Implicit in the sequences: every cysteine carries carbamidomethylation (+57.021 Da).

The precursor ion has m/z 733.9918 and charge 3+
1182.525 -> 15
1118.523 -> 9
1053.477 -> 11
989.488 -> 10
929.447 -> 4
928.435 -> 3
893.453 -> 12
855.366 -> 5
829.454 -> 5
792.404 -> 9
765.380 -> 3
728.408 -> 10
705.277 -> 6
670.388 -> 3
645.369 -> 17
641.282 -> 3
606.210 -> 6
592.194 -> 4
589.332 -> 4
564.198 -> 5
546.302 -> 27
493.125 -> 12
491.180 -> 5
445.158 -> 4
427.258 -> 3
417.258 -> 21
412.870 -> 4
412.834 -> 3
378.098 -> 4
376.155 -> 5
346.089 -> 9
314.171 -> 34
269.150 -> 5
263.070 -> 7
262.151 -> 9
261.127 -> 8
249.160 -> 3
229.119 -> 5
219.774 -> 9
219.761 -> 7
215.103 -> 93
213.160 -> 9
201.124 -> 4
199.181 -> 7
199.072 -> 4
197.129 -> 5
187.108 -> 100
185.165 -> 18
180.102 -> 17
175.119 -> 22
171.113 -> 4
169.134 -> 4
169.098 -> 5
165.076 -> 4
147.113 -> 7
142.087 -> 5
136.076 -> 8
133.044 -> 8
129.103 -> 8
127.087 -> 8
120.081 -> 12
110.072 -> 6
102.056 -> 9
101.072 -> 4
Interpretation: DVVLM[+15.9949]DDDVECTM[+15.9949]VEK[+114.0429]R (prob. 0.99)
Modified residues: oxidation on M5, oxidation on M13 and a diglycine remnant of ubiquitin on K16 | Molecular formula: C87H146N24O36S3 | Share of listed intensity explained: 72% | Bonds covered: 11 of 16 | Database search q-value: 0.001 | Measured neutral mass: 2198.954 Da
Peak assignments:
| m/z | ion |
|---|---|
| 175.119 | y1 |
| 417.258 | y2 |
| 546.302 | y3 |
| 645.369 | y4 |
| 792.404 | y5 |
| 893.453 | y6 |
| 1053.477 | y7 |
| 1182.525 | y8 |
| 215.103 | b2 |
| 314.171 | b3 |
| 427.258 | b4 |
| 728.408 | y5-CH4SO |
| 829.454 | y6-CH4SO |
| 989.488 | y7-CH4SO |
| 1118.523 | y8-CH4SO |
| 187.108 | a2 |
| 185.165 | internal VL-CO |
| 201.124 | internal VE-CO |
| 213.160 | internal VL |
| 229.119 | internal VE |
| 261.127 | internal LM[+15.9949] |
| 263.070 | internal M[+15.9949]D |
| 346.089 | internal DDD |
| 376.155 | internal LM[+15.9949]D |
| 378.098 | internal M[+15.9949]DD |
| 445.158 | internal DDDV |
| 491.180 | internal LM[+15.9949]DD |
| 493.125 | internal M[+15.9949]DDD |
| 102.056 | imm. E |
| 133.044 | imm. C(cam) |

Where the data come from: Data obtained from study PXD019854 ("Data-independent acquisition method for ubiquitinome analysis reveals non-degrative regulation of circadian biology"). The sample was taken from Homo sapiens. Sample conditions: strain: U2OS; material: cells; treatment: MG132 (proteasome inhibitor); dose: 10 µM; time: 4 h; medium: DMEM with 10% fetal bovine serum; extract: diGly (K-ε-GG) antibody enrichment; fraction: pool P2. Cleaved with trypsin. Fragmentation: HCD; instrument: Q Exactive.